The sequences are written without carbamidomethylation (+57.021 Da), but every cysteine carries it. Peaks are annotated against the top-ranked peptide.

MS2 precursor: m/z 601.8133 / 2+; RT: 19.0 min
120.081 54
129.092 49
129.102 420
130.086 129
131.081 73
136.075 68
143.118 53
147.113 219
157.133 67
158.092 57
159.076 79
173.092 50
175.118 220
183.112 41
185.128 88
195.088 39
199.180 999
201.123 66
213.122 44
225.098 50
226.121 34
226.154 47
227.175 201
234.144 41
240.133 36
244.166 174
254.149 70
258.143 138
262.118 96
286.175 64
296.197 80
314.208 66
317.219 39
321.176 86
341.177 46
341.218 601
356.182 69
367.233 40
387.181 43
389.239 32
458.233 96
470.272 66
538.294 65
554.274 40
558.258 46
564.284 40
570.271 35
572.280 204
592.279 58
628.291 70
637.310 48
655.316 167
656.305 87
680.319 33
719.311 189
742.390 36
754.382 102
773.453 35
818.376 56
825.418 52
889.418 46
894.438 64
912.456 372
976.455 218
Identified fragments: 147.113 [y1] | 234.144 [y2] | 321.176 [y3] | 458.233 [y4] | 572.280 [y6] | 719.311 [y7] | 818.376 [y8] | 889.418 [y9] | 976.455 [y10] | 227.175 [b2] | 314.208 [b3] | 129.102 [y1-H2O] | 130.086 [y1-NH3] | 554.274 [y6-H2O] | 655.316 [y7-CH4SO] | 754.382 [y8-CH4SO] | 825.418 [y9-CH4SO] | 912.456 [y10-CH4SO] | 296.197 [b3-H2O] | 367.233 [b4-H2O] | 199.180 [a2] | 240.133 [internal SAV-H2O] | 258.143 [internal SAV]
Possible sequences: {"LISAVM[Oxidation]GGHSSK": "very high, 99%"}
Modifications: oxidation on M6; Elemental formula: C50H87N15O17S; Monoisotopic mass: 1201.6125 Da; Mass error: -0.4 ppm; Intensity explained: 56%; Protein: serine-type D-Ala-D-Ala carboxypeptidase (dacA, B4EV04); Species: Proteus mirabilis

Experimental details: The study's record names Candida albicans and Proteus mirabilis HI4320. Sample details: strain: HI4320; medium: KBM cell culture medium; treatment: none (unconditioned medium); time: 5 h. Digestion enzyme: trypsin. Recorded on Q Exactive HF.